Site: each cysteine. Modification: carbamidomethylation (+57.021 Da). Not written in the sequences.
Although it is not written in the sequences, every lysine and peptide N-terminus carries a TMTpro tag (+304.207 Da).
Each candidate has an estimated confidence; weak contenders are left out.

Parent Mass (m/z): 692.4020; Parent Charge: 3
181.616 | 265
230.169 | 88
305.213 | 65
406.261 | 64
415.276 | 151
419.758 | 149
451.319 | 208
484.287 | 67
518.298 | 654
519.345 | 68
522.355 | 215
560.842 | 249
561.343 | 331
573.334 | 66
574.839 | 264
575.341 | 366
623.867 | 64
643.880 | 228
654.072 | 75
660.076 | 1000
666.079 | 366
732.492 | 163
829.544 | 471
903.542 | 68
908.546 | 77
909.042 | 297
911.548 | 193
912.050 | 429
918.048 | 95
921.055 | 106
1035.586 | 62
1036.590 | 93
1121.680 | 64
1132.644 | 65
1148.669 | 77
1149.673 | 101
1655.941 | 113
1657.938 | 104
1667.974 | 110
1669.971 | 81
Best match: TLYRQS(ph)LPPLAK
Posterior probability: 0.99
PTMs: phosphorylation on S6
Formula: C80[13C]14H158N19[15N]4O26P
Precursor mass error: +0.2 ppm
Intensity explained: 40%
Bonds covered: 7 of 11
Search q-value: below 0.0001
From protein: Ras association domain-containing protein 8 (RASSF8, Q8NHQ8)
Taxon: Homo sapiens
Precursor neutral mass: 2074.184 Da
Explained peaks: 451.319 = y1 +K, 522.355 = y2 +A, 732.492 = y4 +PL, 829.544 = y5 +P, 415.276 = y5++, 406.261 = b1 +T, 519.345 = b2 +L, 419.758 = b4++ +YR, 1035.586 = b6-H3PO4, 518.298 = b6-H3PO4++, 1148.669 = b7-H3PO4, 574.839 = b7-H3PO4++, 305.213 = tag ion, 575.341 = b7-H3PO4++ M+1, 1149.673 = b7-H3PO4 M+1

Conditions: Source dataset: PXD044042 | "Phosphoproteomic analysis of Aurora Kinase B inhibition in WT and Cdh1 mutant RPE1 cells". The sample is from Homo sapiens. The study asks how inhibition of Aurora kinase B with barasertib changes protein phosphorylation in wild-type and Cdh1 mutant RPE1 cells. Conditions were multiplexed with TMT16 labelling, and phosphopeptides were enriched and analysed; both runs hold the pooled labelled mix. The sample: strain: RPE1; material: cells; tmt mix: wild type and Cdh1 mutant, barasertib and untreated. Proteins were digested with trypsin. These are HCD spectra acquired on Orbitrap Eclipse.